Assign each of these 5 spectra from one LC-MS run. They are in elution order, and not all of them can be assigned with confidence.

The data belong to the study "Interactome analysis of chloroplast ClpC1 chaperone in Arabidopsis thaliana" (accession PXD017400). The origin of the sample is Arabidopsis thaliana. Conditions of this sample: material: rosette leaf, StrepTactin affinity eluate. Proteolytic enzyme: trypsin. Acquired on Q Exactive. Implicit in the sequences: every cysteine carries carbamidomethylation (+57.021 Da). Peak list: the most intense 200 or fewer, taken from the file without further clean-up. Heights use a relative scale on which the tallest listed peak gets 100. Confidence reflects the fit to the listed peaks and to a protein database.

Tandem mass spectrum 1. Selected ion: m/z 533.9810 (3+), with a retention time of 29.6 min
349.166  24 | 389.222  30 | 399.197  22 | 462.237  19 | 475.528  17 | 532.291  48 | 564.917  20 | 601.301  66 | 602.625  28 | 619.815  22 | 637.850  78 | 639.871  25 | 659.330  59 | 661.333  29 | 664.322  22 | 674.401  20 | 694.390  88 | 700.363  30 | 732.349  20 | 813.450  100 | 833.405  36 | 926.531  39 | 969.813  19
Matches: {"VIIPNHILVPEAER": "99%"}
Elemental formula: C73H122N20O20 | Backbone bonds with an ion: 6 of 13 | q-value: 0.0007 | Residues whose order the peaks leave open: V1-I2, P4-H6, P10-R14
Identified fragments:
y5+	601.301
y11++	637.850
b6+	674.401
y12++	694.390
y6+	700.363
y7+	813.450
y8+	926.531

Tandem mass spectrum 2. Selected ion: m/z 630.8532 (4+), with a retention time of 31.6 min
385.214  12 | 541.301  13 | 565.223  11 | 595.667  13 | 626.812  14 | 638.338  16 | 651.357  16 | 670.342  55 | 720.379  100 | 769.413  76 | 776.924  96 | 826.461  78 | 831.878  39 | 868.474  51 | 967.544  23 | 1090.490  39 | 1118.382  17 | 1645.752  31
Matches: {"KDSPLEVVVLNDSGGVKNASHLLK via the M+1 peak": "90%"}
Elemental formula: C110H187N31O36 | Backbone bonds with an ion: 6 of 23 | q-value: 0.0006 | Residues whose order the peaks leave open: K1-L5, N11-K24
Identified fragments:
b7++	385.214
b5+	541.301
b6+	670.342
y14++	720.379
b7+	769.413
y15++	776.924
y16++	826.461
b8+	868.474
b9+	967.544

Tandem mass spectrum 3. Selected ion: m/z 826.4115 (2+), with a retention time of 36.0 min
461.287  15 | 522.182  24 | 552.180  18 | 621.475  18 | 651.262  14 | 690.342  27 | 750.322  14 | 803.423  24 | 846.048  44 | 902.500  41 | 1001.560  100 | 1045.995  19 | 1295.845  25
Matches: {"DSPLDVVVINDTGGVK and an aluminium ion in place of three protons (+23.958 Da), position not fixed by the fragments": "40%"}
Identified fragments:
b5+	552.180
b6+	651.262
y7+	690.342
b7+	750.322
y8+	803.423
y9+	902.500
y10+	1001.560

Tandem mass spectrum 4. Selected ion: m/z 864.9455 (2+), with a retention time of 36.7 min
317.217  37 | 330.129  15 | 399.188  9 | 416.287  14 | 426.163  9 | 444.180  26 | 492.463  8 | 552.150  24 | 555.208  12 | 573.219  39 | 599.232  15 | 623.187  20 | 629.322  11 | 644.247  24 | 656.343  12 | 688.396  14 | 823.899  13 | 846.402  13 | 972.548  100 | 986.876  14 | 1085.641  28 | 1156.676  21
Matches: {"(fo)-QSAEEAIGNLNGTVIGK": "35%"}
Identified fragments:
y3+	317.217
int. AEE	330.129
y4+	416.287
b4-H2O+	426.163
b4+	444.180
b5-H2O+	555.208
b5+	573.219
b6+	644.247
y7+	688.396
y10+	972.548
y11+	1085.641
y12+	1156.676

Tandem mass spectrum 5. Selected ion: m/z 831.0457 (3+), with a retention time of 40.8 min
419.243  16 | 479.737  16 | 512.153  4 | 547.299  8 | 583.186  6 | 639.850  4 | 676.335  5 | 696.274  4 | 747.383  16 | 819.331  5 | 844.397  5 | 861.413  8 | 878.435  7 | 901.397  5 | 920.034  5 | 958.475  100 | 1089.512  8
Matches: {"SAAEEALQSFSGVTMPNAEQPFR with an aluminium ion in place of three protons (+23.958 Da) (unlocalised)": "40%"}
Identified fragments:
y3+	419.243
y8++	479.737
b5+	512.153
y4+	547.299
b6+	583.186
y5+	676.335
b7+	696.274
y6+	747.383
y7-NH3+	844.397
y7+	861.413
y8+	958.475
y9+	1089.512